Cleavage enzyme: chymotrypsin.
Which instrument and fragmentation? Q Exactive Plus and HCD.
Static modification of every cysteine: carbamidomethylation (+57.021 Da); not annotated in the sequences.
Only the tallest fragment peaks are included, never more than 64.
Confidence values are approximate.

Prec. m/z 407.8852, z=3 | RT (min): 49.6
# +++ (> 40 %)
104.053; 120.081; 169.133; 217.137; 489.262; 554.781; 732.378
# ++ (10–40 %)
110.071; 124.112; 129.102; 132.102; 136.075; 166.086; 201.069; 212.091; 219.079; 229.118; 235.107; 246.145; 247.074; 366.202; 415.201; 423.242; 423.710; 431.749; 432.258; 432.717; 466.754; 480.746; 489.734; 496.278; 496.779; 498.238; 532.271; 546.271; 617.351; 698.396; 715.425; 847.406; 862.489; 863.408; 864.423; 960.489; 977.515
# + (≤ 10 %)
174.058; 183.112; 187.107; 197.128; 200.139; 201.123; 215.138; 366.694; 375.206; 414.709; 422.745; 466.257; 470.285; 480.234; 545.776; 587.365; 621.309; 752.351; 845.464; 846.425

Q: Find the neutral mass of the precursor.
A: The calculation (m/z − 1.00728) × 3 returns 1220.634 Da.

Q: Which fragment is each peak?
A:
mz,ion
104.053,imm M
120.081,imm F
132.102,y1
217.137,a2
219.079,MD-CO internal
229.118,y2-NH3
246.145,y2
247.074,MD internal
431.749,y7^2
470.285,QRGK internal
480.746,y8-NH3^2
489.262,y8^2
545.776,b9^2
546.271,y9-NH3^2
554.781,y9^2
587.365,y5
698.396,y6-NH3
715.425,y6
845.464,y7-NH3
862.489,y7
960.489,y8-NH3
977.515,y8

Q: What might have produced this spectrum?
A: IMDFQRGKNL - 0.99

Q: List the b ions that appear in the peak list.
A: b9.

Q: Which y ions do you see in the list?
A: y1, y2, y5, y6, y7, y8 and y9.